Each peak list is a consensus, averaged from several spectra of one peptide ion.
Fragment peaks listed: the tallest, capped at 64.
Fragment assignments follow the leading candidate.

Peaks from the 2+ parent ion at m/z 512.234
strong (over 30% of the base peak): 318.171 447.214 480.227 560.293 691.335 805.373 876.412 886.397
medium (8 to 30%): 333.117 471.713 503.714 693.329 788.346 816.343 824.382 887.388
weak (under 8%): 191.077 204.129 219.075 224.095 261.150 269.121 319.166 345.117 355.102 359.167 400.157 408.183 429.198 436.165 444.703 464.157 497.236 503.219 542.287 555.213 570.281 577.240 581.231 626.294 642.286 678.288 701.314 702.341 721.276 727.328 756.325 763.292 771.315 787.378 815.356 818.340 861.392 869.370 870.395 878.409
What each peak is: [(204.129, "y2 +GK"), (261.150, "y3 +G"), (318.171, "y4 +G"), (447.214, "y5 +E"), (560.293, "y6 +L"), (691.335, "y7 +M"), (805.373, "y8 +N"), (876.412, "y9 +A"), (219.075, "b2 +M[Oxidation]A"), (333.117, "b3 +N"), (464.157, "b4 +M"), (577.240, "b5 +L"), (763.292, "b7 +EG"), (429.198, "y5-H2O"), (542.287, "y6-H2O"), (787.378, "y8-H2O"), (788.346, "y8-NH3"), (269.121, "b3-CH4SO"), (400.157, "b4-CH4SO"), (642.286, "b6-CH4SO"), (756.325, "b8-CH4SO"), (191.077, "a2"), (436.165, "a4"), (480.227, "precursor-CH4SO(2+)"), (503.219, "precursor-H2O(2+)"), (503.714, "precursor-NH3(2+)"), (359.167, "int. NML")]
Ranked matches:
#1 M[Oxidation]ANMLEGGGK (0.99)
Mods: oxidation on M1 | Formula: C40H70N12O15S2

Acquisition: Organism: Zea mays. The fragmentation method was CID.